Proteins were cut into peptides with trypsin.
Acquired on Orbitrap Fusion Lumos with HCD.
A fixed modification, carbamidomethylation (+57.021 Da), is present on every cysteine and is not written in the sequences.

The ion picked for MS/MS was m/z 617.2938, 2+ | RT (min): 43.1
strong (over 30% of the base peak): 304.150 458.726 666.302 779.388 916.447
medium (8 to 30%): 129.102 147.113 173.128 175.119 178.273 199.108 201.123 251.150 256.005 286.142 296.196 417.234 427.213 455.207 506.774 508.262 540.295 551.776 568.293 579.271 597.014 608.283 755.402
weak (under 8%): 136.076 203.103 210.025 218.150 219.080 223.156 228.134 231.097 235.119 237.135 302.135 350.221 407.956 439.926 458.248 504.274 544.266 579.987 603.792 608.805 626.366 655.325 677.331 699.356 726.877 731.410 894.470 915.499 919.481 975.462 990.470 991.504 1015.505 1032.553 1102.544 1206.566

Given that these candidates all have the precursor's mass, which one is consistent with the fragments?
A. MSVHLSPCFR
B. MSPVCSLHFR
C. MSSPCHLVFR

Answer A: MSVHLSPCFR. b and y ions matched in the spectrum: 14 for A, 6 for B and 6 for C.

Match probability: 99%
Interpreted peaks: y1 +R (175.12), y4 +PCF (579.27), y5 +S (666.30), y6 +L (779.39), y7 +H (916.45), y7^2 (458.73), y8 +V (1015.51), y8^2 (508.26), y9 +S (1102.54), y9^2 (551.78), b2 +MS (219.08), b4 +VH (455.21), b5 +L (568.29), b6 +S (655.33), a4 (427.21), a5 (540.30), LS-CO internal (173.13), LS internal (201.12), HL-CO internal (223.16), VH internal (237.14), HL internal (251.15), VHL internal (350.22)